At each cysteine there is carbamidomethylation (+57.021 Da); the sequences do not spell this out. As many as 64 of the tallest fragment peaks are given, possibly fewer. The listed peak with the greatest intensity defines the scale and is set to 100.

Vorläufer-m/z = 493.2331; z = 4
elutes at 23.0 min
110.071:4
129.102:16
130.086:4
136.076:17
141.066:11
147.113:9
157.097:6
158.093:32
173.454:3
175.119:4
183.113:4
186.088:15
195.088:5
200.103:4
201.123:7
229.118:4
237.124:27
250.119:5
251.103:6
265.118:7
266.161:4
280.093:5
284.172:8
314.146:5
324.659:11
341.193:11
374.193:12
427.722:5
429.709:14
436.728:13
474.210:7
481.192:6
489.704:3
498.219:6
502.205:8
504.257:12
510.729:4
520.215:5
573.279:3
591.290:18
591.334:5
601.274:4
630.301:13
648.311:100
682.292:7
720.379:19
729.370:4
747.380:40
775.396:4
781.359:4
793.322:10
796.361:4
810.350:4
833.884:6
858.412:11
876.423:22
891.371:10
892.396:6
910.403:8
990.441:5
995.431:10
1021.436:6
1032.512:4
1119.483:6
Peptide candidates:
- NAQNGTHGSAGVEVGSYGHK: very strong
Calculated mass: 1968.9038 Da
Error: -0.3 ppm
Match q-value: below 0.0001
Species: Sulfurospirillum multivorans
Measured neutral mass: 1968.903 Da
Annotation: 147.113 = y1 | 284.172 = y2 | 341.193 = y3 | 504.257 = y4 | 591.290 = y5 | 648.311 = y6 | 324.659 = y6 2+ | 747.380 = y7 | 374.193 = y7 2+ | 876.423 = y8 | 1032.512 = y10 | 186.088 = b2 | 314.146 = b3 | 995.431 = b11 | 498.219 = b11 2+ | 129.102 = y1-H2O | 130.086 = y1-NH3 | 266.161 = y2-H2O | 573.279 = y5-H2O | 630.301 = y6-H2O | 729.370 = y7-H2O | 858.412 = y8-H2O | 429.709 = y8-H2O 2+ | 489.704 = b11-NH3 2+ | 158.093 = a2 | 157.097 = int. GV | 195.088 = int. HG | 200.103 = int. AQ | 201.123 = int. VE-CO | 229.118 = int. VE | 251.103 = int. SY | 110.071 = H immonium | 136.076 = Y immonium

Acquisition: Species listed for the study: Sulfurospirillum multivorans and Sulfurospirillum cavolei NBRC 109482. Proteomics of Sulfurospirillum multivorans and Sulfurospirillum cavolei to study fermentative hydrogen production. Cells were grown on pyruvate alone (fermentation) or pyruvate with fumarate as electron acceptor (respiration), and their proteomes were compared to identify the hydrogenase and enzymes involved in fermentation. Sample conditions: material: cells; extract: crude extract, short SDS gel cleanup. enzyme=trypsin. The instrument was Orbitrap Fusion, and the fragmentation method was HCD.